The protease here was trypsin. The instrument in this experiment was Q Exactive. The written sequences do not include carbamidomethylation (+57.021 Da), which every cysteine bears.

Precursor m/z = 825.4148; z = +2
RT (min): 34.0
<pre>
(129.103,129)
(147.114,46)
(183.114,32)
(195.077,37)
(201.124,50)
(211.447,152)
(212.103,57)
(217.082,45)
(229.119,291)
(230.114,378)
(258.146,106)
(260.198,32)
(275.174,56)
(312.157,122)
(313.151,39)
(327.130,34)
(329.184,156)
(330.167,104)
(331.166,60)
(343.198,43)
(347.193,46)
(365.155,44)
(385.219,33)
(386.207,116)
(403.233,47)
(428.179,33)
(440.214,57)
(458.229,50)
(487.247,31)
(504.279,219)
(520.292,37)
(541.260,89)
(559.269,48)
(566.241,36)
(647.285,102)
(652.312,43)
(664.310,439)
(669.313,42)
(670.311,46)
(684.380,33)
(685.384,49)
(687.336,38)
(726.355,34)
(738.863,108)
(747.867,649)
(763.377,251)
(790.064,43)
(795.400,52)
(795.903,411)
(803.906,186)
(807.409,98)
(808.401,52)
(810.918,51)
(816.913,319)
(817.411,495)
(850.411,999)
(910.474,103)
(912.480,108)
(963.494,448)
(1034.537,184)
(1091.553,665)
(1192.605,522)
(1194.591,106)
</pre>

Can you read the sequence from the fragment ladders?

The precursor is at m/z 825.4148, its charge is 2+, and its neutral mass is 1648.815 Da.

y series read C-terminus first; origin at water plus a proton (19.018):
y1 147.114: +128.096 = K
y2 275.174: +128.060 = Q
y3 403.233: +128.059 = Q
y4 504.279: +101.046 = T
y5 664.310: +160.031 = C(+57.02)
y6 763.377: +99.067 = V
y7 850.411: +87.034 = S
y8 963.494: +113.083 = L/I
y9 1034.537: +71.043 = A
y10 1091.553: +57.016 = G
y11 1192.605: +101.052 = T
From the final y ion to the full peptide (MH+): 457.22 = an unresolved gap

The b series is read from the N-terminus and starts from a proton (1.007):
b2 229.119: +228.112 = a mass that would fit D + L/I, or E + V, or M + P
b3 330.167: +101.048 = T
b4 458.229: +128.062 = Q
b5 559.269: +101.040 = T
b 687.336: +128.067 = a mass that would fit Q, or A + G

Reading, N- to C-terminus: [228.112 Da]TQTGALSVCTQQK (unresolved stretches are given as masses). Mass does not tell L from I, so L stands for either.

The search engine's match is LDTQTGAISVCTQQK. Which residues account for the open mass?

228.112 Da is LD, whose residues add up to 228.111.
Its calculated mass is 1648.809 Da, and the precursor gives 1648.815.

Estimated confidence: 99%
Annotation: {"129.103": "y1-H2O", "147.114": "y1", "201.124": "a2", "212.103": "int TQ-H2O", "217.082": "int DT", "229.119": "b2", "230.114": "int TQ", "258.146": "y2-NH3", "275.174": "y2", "312.157": "b3-H2O", "329.184": "int GAIS", "330.167": "b3", "343.198": "int TGAI", "385.219": "y3-H2O", "386.207": "y3-NH3", "403.233": "y3", "440.214": "b4-H2O", "458.229": "b4", "487.247": "y4-NH3", "504.279": "y4", "541.260": "b5-H2O", "559.269": "b5", "647.285": "y5-NH3", "652.312": "y12-NH3++", "664.310": "y5", "669.313": "b7-H2O", "670.311": "b7-NH3", "687.336": "b7", "763.377": "y6", "816.913": "precursor-NH3++", "817.411": "precursor-NH3++ 13C", "850.411": "y7", "963.494": "y8", "1034.537": "y9", "1091.553": "y10", "1192.605": "y11"}